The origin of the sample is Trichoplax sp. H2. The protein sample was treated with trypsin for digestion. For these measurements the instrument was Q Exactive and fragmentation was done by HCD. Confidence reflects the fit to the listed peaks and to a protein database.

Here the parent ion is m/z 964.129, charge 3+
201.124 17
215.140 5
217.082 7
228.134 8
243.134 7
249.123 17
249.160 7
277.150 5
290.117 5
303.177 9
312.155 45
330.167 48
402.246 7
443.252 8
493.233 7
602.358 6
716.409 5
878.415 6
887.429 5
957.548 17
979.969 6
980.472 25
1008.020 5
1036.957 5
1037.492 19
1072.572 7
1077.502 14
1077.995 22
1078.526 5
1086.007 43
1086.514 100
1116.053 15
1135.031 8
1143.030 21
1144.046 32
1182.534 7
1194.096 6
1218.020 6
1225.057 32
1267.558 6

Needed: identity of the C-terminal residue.
R, that is, arginine.

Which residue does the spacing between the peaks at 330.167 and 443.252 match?
The difference is 113.085, which corresponds to leucine or isoleucine (L/I), residue mass 113.084.

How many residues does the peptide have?
Residue count: 25.

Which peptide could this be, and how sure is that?
LSELYNPDGEDDNEVKDQINSLINR
Posterior probability: 0.99

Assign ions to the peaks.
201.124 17 b2
215.140 5 EL-CO internal
217.082 7 SE internal
228.134 8 IN internal
243.134 7 EL internal
249.123 17 ?
249.160 7 ?
277.150 5 ?
290.117 5 ?
303.177 9 ?
312.155 45 b3-H2O
330.167 48 b3
402.246 7 y3
443.252 8 b4
493.233 7 SELY internal
602.358 6 y5
716.409 5 y6
878.415 6 y15-NH3 2+
887.429 5 ?
957.548 17 y8
979.969 6 y17 2+
980.472 25 ?
1008.020 5 ?
1036.957 5 ?
1037.492 19 y18 2+
1072.572 7 y9
1077.502 14 y19-NH3 2+
1077.995 22 y19-NH3 2+ M+1
1078.526 5 ?
1086.007 43 y19 2+
1086.514 100 y19 2+ M+1
1116.053 15 ?
1135.031 8 ?
1143.030 21 y20 2+
1144.046 32 ?
1182.534 7 ?
1194.096 6 ?
1218.020 6 ?
1225.057 32 ?
1267.558 6 ?

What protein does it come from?
Calponin-homology (CH) domain-containing protein (TRIADDRAFT_61380, B3SAU1, Trichoplax adhaerens), residues 1442 to 1466.

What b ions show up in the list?
b2, b3 and b4.